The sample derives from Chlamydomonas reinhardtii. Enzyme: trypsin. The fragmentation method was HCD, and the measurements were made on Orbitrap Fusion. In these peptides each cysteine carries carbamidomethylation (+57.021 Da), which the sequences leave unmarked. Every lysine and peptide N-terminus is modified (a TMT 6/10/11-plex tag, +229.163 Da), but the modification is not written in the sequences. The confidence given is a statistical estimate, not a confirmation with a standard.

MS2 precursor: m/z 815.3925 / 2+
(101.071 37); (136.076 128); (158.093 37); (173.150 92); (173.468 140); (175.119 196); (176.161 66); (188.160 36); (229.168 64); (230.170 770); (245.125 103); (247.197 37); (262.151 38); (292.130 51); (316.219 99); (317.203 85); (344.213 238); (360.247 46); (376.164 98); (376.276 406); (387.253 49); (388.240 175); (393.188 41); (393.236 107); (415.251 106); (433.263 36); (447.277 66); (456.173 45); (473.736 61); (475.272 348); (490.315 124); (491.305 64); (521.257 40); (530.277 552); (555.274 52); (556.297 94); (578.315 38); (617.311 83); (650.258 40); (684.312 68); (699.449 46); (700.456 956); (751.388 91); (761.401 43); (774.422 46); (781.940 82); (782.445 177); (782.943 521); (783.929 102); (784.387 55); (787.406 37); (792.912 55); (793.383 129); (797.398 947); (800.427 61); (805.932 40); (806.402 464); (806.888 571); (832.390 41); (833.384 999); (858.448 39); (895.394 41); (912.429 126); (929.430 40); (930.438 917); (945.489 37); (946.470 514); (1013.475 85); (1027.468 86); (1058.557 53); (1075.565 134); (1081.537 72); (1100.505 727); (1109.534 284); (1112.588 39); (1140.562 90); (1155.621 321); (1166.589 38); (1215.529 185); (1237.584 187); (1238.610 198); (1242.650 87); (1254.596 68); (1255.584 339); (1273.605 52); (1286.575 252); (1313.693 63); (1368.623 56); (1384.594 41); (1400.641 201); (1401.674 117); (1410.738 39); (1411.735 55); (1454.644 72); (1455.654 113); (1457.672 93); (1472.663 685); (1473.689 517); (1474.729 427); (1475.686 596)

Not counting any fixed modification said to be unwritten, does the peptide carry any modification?
No, nothing to report.

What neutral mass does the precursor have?
First m/z − 1.00728, then × 2: 1628.770 Da.

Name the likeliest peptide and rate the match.
NADSTDLYQMSR
Estimated probability: 99%
Alternatives: none found

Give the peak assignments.
b6	833.384
y6	797.398
whole tag	230.170
y9	1100.505
parent-NH3++	806.888
b3	530.277
b7	946.470
b8	1109.534
y11	1286.575
b1	344.213
y1	175.119
b9	1237.584
y10	1215.529
imm Y	136.076
y7	912.429
b11	1455.654
b2	415.251
y2-NH3	245.125
a1	316.219
y3-NH3	376.164
y8	1013.475
b4	617.311
a8	1081.537
y5	684.312
b10	1368.623
a2	387.253
y3	393.188
y7-NH3	895.394
y4	521.257
b7-NH3	929.430
y2	262.151
y1-NH3	158.093
imm Q	101.071
Likely interfering peptide: SASPGGEDPLNK (2+, m/z 815.45): y1 376.276, b2 388.240, b3 475.272, y2 490.315, y4 700.456, b8 930.438, y9 1155.621, y10 1242.650, y11 1313.693